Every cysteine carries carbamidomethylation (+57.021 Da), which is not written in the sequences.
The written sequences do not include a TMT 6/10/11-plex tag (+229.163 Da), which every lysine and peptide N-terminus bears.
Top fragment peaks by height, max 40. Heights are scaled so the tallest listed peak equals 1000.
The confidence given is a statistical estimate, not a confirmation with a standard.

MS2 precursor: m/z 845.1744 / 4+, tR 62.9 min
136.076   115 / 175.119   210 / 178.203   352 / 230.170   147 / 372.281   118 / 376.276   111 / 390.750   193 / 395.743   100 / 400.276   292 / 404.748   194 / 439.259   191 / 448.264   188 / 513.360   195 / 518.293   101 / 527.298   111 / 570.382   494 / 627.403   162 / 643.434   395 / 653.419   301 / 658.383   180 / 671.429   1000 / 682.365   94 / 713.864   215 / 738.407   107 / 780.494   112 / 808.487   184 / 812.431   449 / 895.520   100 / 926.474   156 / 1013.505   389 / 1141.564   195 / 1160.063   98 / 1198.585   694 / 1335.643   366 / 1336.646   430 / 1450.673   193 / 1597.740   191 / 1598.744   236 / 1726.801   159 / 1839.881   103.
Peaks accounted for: 136.076: imm(Y), 175.119: y1, 230.170: intact tag, 372.281: a2, 395.743: b6-H2O++, 400.276: b2, 404.748: b6++, 439.259: b7-H2O++, 448.264: b7++, 513.360: b3, 518.293: b9-H2O++, 527.298: b9++, 570.382: b4, 643.434: a5, 653.419: b5-H2O, 671.429: b5, 713.864: b12++, 780.494: a6, 808.487: b6, 812.431: y6, 895.520: b7, 926.474: y7, 1013.505: y8, 1141.564: y9, 1198.585: y10, 1335.643: y11, 1336.646: y11 M+1, 1450.673: y12, 1597.740: y13, 1598.744: y13 M+1
Proposed sequence: GLLGTHSTGPM(+15.99)ELLQFDHGQSNPTYYIR
ID confidence: 0.99
Modified residues: oxidation on M11; Molecular formula: C147[13C]4H230N39[15N]O46S; Calculated monoisotopic mass: 3376.6713 Da; Bond coverage: 17 of 27; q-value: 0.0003; From protein: Acyl-CoA dehydrogenase family member 10 (Acad10, Q8K370); Residues: 276-303; Observed mass: 3376.668 Da

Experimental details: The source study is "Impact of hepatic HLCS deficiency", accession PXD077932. The material is from Mus musculus. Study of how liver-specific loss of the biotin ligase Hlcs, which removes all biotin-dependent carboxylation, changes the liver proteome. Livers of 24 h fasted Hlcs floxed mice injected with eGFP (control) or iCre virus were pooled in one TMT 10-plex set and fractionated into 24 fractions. Recorded for this sample: run type: fraction series; material: liver; genotype: Hlcs floxed; time: 24 h fasted; tmt mix: eGFP-injected control and iCre-injected Hlcs liver knockout; fraction: 8. Peptides were generated by digestion with trypsin. Setup: Orbitrap Fusion Lumos, HCD.